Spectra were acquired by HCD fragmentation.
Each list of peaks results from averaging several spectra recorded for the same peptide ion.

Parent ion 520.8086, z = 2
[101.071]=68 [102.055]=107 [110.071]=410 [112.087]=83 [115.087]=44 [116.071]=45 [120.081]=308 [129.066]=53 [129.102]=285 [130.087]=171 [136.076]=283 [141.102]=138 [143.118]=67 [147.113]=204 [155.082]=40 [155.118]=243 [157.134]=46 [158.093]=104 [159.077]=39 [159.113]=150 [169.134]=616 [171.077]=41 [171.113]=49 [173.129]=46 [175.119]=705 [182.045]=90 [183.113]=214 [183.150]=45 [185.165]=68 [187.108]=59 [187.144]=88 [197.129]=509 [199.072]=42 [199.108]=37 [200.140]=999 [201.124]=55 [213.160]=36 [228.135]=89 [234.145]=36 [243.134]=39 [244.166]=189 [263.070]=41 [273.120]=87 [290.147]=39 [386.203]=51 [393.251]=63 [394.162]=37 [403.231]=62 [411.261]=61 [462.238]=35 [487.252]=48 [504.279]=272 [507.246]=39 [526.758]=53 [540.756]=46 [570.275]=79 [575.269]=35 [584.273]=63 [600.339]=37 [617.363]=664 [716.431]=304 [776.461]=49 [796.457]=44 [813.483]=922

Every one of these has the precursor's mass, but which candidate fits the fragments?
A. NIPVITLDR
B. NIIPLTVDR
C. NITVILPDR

It is A, NIPVITLDR. A count of matched b and y ions gives 8 for A, 4 for B and 4 for C.

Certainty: 0.99
Explained peaks:
a2: 200.140
y7: 813.483
y1: 175.119
y5: 617.363
PV-28 internal: 169.134
PV internal: 197.129
y6: 716.431
y4: 504.279
y1-17: 158.093
b2: 228.135
y2-17: 273.120
Imm-R-17: 112.087
VI-28 internal: 185.165
y3: 403.231
PVIT internal: 411.261
y3-17: 386.203
y4-17: 487.252
y7-17: 796.457
y2: 290.147
y5-17: 600.339
VI internal: 213.160